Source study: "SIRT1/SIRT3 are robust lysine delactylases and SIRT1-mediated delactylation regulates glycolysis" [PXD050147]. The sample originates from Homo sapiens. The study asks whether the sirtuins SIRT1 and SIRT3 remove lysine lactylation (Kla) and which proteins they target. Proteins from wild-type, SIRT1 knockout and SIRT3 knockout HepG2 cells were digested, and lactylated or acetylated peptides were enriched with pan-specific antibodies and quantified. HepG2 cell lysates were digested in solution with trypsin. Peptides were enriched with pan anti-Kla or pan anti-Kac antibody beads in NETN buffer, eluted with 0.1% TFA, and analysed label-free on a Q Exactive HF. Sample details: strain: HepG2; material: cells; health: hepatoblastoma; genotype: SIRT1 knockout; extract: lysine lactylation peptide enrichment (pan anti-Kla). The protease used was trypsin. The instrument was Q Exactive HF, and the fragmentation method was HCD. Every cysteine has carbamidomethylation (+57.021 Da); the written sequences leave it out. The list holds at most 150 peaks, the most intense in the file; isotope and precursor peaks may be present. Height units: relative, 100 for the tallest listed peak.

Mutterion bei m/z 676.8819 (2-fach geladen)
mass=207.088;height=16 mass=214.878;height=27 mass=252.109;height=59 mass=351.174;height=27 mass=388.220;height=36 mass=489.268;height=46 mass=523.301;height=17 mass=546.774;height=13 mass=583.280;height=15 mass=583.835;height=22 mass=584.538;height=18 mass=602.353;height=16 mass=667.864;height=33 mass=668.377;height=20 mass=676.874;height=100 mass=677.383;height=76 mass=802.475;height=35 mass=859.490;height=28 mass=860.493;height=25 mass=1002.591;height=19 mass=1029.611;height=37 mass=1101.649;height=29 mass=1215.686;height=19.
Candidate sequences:
* HNVK(lac)SLITGPSK [high]
Formula: C59H101N17O19
Intensity explained: 46%
Bonds covered: 7 of 11
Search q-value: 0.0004
Protein match: Nuclear receptor corepressor 1 (NCOR1, O75376)
Stretches of unproven order: S5-L6, G9-K12
Identified fragments: 388.220 is y4 | 489.268 is y5 | 602.353 is y6 | 802.475 is y8 | 1002.591 is y9 | 1101.649 is y10 | 1215.686 is y11 | 252.109 is b2 | 351.174 is b3 | 667.864 is precursor-H2O(2+) | 668.377 is precursor-NH3(2+)